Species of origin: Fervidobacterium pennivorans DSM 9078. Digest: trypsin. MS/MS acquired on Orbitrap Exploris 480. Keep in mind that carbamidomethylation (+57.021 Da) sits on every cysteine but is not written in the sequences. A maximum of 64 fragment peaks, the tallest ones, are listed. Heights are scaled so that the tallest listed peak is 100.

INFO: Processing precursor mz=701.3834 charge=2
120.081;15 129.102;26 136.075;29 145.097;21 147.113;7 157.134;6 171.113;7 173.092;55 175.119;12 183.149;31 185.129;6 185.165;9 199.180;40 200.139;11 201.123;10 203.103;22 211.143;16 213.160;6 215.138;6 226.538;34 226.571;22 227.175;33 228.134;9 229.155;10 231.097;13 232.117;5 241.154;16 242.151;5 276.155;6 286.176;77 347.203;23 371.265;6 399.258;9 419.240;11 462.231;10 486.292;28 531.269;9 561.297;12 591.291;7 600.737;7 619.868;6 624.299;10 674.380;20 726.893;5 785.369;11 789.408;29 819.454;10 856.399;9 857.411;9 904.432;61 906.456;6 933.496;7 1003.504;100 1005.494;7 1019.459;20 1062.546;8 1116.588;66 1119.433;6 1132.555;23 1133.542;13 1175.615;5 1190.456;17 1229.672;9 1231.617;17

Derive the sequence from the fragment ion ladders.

The neutral mass is 1400.752 Da for the 2+ precursor at m/z 701.3834.

We read the y series from the C-terminus, starting from water plus a proton (19.018):
y1 175.119: +156.101 = R
y3 347.203: +172.084 = maybe A + T; order not shown
y4 462.231: +115.028 = D
y5 561.297: +99.066 = V
y6 674.380: +113.083 = L/I
y7 789.408: +115.028 = D
y8 904.432: +115.024 = D
y9 1003.504: +99.072 = V
y10 1116.588: +113.084 = L/I
y11 1229.672: +113.084 = L/I
The whole peptide (MH+) lies 172.09 above the last y ion, matching maybe A + T; order not shown

The b-ion series, read from the N-terminus, with a start of 1.007 (one proton):
b2 173.092: +172.085 = maybe A + T; order not shown
b3 286.176: +113.084 = L/I
b4 399.258: +113.082 = L/I

So far the sequence reads [172.085]LLVDDLVD[172.084]R, with masses in place of the unread parts. Leu and Ile weigh the same, so both are written L.

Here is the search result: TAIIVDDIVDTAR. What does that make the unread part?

172.085 = TA (calculated 172.085)
172.084 = TA (calculated 172.085)
The peptide's calculated mass is 1400.751 Da.

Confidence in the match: 0.99
Assignments:
| m/z | ion |
|---|---|
| 145.097 | a2 |
| 157.134 | internal AI-CO |
| 173.092 | b2 |
| 175.119 | y1 |
| 185.129 | internal AI |
| 185.165 | internal IV-CO |
| 199.180 | internal II-CO |
| 213.160 | internal IV |
| 227.175 | internal II |
| 286.176 | b3 |
| 347.203 | y3 |
| 371.265 | a4 |
| 399.258 | b4 |
| 462.231 | y4 |
| 561.297 | y5 |
| 674.380 | y6 |
| 789.408 | y7 |
| 904.432 | y8 |
| 1003.504 | y9 |
| 1116.588 | y10 |
| 1229.672 | y11 |
Probable co-eluting peptide: TEQGDLNLVLYAGHGDFPR, 3+, precursor 701.35. Ions: b2 231.097, y3 419.240, y5 591.291, y7 785.369, y8 856.399, y10 1132.555, y11 1231.617